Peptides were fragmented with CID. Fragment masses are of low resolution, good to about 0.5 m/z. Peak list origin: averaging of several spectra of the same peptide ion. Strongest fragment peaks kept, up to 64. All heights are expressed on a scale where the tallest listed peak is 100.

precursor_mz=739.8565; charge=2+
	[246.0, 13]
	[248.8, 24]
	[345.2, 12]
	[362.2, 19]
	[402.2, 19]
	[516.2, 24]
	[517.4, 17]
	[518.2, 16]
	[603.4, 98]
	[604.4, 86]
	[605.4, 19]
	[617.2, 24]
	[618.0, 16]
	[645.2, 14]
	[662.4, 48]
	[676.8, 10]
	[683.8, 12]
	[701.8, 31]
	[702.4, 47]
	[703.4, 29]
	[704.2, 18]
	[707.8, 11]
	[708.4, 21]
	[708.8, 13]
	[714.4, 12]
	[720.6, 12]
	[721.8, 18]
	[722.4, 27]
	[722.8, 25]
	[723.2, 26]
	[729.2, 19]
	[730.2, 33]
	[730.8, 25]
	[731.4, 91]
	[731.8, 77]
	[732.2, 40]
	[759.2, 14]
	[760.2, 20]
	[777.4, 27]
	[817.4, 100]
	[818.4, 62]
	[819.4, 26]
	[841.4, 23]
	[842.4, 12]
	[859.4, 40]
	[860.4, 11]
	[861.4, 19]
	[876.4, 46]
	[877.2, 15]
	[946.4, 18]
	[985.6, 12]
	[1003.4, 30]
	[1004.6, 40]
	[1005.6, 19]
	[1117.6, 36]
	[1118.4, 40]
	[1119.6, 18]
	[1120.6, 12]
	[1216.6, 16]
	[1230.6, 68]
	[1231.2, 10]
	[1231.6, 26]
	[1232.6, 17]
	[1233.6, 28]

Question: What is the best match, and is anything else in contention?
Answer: TM[Oxidation]LNWDVSNGVAR [0.99]

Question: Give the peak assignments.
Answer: 345.2 is y3; 362.2 is b3; 402.2 is y4; 516.2 is y5; 603.4 is y6; 645.2 is b5-NH3; 662.4 is b5; 702.4 is y7; 730.8 is parent-H2O++; 777.4 is b6; 817.4 is y8; 818.4 is y8 13C; 859.4 is b7-NH3; 860.4 is b7-NH3 13C; 876.4 is b7; 946.4 is b8-NH3; 1003.4 is y9; 1117.6 is y10; 1216.6 is b11-NH3; 1230.6 is y11; 1233.6 is b11

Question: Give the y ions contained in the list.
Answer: y3, y4, y5, y6, y7, y8, y9, y10 and y11.

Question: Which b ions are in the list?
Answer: b3, b5, b6, b7 and b11.

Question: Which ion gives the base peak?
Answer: For m/z 817.4, the assignment is y8: the last 8 residues (DVSNGVAR), charge 1+.

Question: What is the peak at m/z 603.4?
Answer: For m/z 603.4, the assignment is y6: the last 6 residues (SNGVAR), charge 1+.